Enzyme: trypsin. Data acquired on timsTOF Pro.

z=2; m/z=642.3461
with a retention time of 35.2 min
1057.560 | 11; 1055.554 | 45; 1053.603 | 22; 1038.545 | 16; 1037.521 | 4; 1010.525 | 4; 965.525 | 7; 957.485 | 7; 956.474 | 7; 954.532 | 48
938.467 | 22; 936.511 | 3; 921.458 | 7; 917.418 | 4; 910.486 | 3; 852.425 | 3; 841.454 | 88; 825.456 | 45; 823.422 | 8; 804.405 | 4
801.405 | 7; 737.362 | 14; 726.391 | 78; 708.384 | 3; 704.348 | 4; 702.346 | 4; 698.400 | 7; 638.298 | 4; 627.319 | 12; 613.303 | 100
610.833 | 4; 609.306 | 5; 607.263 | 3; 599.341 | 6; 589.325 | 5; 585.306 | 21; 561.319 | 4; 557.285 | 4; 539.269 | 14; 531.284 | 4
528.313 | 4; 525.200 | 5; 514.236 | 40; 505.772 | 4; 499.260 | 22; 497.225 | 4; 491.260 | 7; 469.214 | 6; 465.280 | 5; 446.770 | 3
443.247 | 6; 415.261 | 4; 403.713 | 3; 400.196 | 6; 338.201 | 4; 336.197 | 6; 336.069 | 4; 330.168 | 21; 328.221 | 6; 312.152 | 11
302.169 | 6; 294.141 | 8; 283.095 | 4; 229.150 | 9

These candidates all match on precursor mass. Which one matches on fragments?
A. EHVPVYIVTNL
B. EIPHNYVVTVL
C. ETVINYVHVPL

Final answer: C, ETVINYVHVPL. Match counts for b and y ions: 1 for A, 0 for B and 10 for C.

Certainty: 99%
Annotated peaks: y2 at 229.150; a3 at 302.169; b3-H2O at 312.152; y3 at 328.221; b3 at 330.168; int(YVH) at 400.196; b4 at 443.247; y4 at 465.280; int(YVHV) at 499.260; int(NYVH) at 514.236; b5-H2O at 539.269; b5 at 557.285; b6-H2O at 702.346; b7-H2O at 801.405; y7 at 841.454; b8-H2O at 938.467; y8 at 954.532; b8 at 956.474; b8+i at 957.485; b9-H2O at 1037.521; y9 at 1053.603; b9 at 1055.554